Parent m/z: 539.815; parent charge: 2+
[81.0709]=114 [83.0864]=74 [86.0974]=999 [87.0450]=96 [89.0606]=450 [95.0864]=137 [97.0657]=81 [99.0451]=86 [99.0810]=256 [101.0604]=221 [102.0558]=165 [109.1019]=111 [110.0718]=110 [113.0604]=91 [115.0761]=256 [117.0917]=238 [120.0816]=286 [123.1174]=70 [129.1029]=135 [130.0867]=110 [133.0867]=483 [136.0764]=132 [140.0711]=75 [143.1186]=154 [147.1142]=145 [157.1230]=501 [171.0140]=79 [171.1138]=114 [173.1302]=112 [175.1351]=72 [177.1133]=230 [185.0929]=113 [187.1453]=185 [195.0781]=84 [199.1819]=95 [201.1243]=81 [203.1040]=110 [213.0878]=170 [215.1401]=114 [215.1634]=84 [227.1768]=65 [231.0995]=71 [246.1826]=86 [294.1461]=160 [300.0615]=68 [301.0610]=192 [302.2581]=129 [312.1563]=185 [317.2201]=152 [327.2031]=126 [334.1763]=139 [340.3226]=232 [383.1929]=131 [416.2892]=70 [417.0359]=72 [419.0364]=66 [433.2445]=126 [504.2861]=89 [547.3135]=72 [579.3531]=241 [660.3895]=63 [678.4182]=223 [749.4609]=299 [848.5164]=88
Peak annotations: y1 +K = 147.1142, y2 +V = 246.1826, y3 +A = 317.2201, y4 +V = 416.2892, y5 +Y = 579.3531, y6 +V = 678.4182, y7 +A = 749.4609, b2 +ET = 231.0995, y1-18 = 129.1029, y1-17 = 130.0867, b2-18 = 213.0878, b3-18 = 312.1563, b4-18 = 383.1929, a1 = 102.0558, a2 = 203.1040, internal AVY = 334.1763, internal VAVY = 433.2445, imm(Y) = 136.0764
Plausible peptides: {"ETVAVYVAVK": "99%"}
Bonds covered: 8 of 9 | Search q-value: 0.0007 | Protein's organism: Equus caballus | Observed mass: 1077.615 Da | Order taken from the database: E1-T2

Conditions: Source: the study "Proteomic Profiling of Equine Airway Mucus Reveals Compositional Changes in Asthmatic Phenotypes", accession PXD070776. The sample under study is from Equus caballus. The study asks how the protein composition of airway mucus changes in equine asthma. Mucus was isolated from bronchoalveolar lavage fluid of healthy horses and of horses with mild to moderate or severe asthma, mostly in technical triplicate, and quantified by label-free proteomics. Recorded for this sample: material: airway mucus from bronchoalveolar lavage fluid; extract: Alcian Blue precipitated mucus pellet, FASP tryptic digest. Protein cleavage by trypsin. Fragment spectra were generated by HCD and measured on Q Exactive HF.